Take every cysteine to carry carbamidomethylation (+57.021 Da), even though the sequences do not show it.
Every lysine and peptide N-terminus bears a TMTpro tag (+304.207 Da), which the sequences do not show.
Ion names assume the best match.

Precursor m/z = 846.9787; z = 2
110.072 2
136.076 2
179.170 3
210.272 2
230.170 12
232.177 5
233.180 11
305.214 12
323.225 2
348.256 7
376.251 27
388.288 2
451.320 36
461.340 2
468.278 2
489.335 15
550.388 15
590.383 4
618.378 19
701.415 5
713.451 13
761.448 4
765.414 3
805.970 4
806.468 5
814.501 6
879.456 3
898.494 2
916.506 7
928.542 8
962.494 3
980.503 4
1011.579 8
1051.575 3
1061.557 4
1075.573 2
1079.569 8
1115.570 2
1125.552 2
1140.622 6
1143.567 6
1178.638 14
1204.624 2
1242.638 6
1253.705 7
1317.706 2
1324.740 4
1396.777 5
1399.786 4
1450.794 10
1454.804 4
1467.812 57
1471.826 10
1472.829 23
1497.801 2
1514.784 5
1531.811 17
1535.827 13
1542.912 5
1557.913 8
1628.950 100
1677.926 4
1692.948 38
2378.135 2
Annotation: imm Y 136.076, cleaved tag 305.214, a1+ 348.256, b1+ 376.251, y1+ 451.320, a2+ 461.340, b2+ 489.335, y2+ 550.388, a3+ 590.383, b3+ 618.378, b4-CH4SO+ 701.415, y3+ 713.451, b4+ 765.414, y4+ 814.501, b5+ 879.456, b6-CH4SO+ 916.506, y5+ 928.542, b6-H2O+ 962.494, b6+ 980.503, y6-CH4SO+ 1011.579, y6+ 1075.573, b7-CH4SO+ 1079.569, a7+ 1115.570, b7-H2O+ 1125.552, y7-CH4SO+ 1140.622, b7+ 1143.567, b8-CH4SO+ 1178.638, y7+ 1204.624, b8+ 1242.638, y8-CH4SO+ 1253.705, y8+ 1317.706, parent+ 1692.948
Interpretation: ALEM(+15.99)NTYVK - 99%
Modifications: oxidation on M4
Theoretical neutral mass: 1691.9413 Da
Share of listed intensity explained: 47%
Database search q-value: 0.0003
Protein: Tropomodulin-3 (LOC103054470, A0A9F5N1J2)
Residues: 220-228
Observed mass: 1691.943 Da
Residues the ladder does not order: none

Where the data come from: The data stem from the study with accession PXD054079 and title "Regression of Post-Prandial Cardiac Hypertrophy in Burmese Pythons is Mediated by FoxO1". The sample was sourced from Python bivittatus. Recorded for this sample: material: heart ventricle tissue; mixed: pooled feeding timepoints (TMT multiplex). Proteins were digested with trypsin. Recorded on Q Exactive HF-X. Peaks come from MaxQuant's processed lists, in which most multiply charged fragments are given as 1+.